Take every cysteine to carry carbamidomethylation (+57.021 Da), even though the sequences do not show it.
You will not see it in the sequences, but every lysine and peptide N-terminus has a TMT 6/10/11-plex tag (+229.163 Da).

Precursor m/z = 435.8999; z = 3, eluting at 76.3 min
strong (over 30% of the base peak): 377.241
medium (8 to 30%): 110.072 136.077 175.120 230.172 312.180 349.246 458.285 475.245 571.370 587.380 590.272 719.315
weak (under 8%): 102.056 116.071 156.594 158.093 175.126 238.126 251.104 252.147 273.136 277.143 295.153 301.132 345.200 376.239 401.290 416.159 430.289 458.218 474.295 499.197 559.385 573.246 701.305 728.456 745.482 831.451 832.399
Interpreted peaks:
175.120: y1 +R
312.180: y2 +H
156.594: y2^2
475.245: y3 +Y
238.126: y3^2
590.272: y4 +D
719.315: y5 +E
832.399: y6 +L
377.241: b1 +F
474.295: b2 +P
587.380: b3 +L
831.451: b5 +ED
158.093: y1-NH3
295.153: y2-NH3
458.218: y3-NH3
573.246: y4-NH3
701.305: y5-H2O
349.246: a1
559.385: a3
273.136: internal YH-CO
301.132: internal YH
416.159: internal DYH
102.056: imm E
110.072: imm H
136.077: imm Y
230.172: cleaved tag
Best candidate: FPLEDYHR
Estimated probability: 99%
Modifications: only the fixed ones; Calculated mass: 1304.6716 Da; Mass error: +4.8 ppm; Cleavages seen: 7 of 7; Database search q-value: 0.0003; Protein's organism: Desulfitobacterium hafniense; Order not fixed by the main ion series: none

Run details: The sample was obtained from Desulfitobacterium hafniense DCB-2. Experimental condition: strain: DCB-2; material: cells; extract: OFF-Gel peptide fraction; fraction: 05. Peptides were produced with trypsin as the protease. The measurements used Orbitrap Fusion Lumos as the mass spectrometer and HCD for fragmentation.